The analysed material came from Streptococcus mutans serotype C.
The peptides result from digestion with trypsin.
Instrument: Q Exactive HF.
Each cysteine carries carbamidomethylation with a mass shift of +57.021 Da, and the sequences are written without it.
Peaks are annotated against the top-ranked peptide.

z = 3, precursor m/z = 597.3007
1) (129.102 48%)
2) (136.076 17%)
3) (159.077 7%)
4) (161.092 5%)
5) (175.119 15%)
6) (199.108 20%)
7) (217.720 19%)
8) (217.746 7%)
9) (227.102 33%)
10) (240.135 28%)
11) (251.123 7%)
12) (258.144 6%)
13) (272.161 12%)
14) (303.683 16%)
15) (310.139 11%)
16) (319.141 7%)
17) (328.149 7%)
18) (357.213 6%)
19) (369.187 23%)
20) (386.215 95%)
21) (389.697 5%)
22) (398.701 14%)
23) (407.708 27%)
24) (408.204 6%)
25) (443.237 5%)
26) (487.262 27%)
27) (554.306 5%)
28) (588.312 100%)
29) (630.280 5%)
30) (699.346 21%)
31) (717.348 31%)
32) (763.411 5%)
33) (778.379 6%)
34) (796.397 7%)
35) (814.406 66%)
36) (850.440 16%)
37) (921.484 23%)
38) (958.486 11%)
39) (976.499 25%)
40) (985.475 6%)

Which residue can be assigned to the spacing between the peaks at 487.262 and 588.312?
The step is 101.050; threonine (T) has residue mass 101.048 and matches it.

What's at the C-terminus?
Residue: arginine (R).

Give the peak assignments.
175.119 y1
199.108 b4-NH3²⁺
227.102 internal PE
240.135 b2-H2O
258.144 b2
310.139 internal PET-H2O
319.141 internal FGN
328.149 internal PET
357.213 b3
369.187 y4-NH3
386.215 y4
398.701 y8-H2O²⁺
407.708 y8²⁺
487.262 y5
588.312 y6
699.346 y7-H2O
717.348 y7
796.397 y8-H2O
814.406 y8
958.486 b9-H2O
976.499 b9
985.475 y10

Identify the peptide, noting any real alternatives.
EKVGIMFGNPETTPGGR (0.99)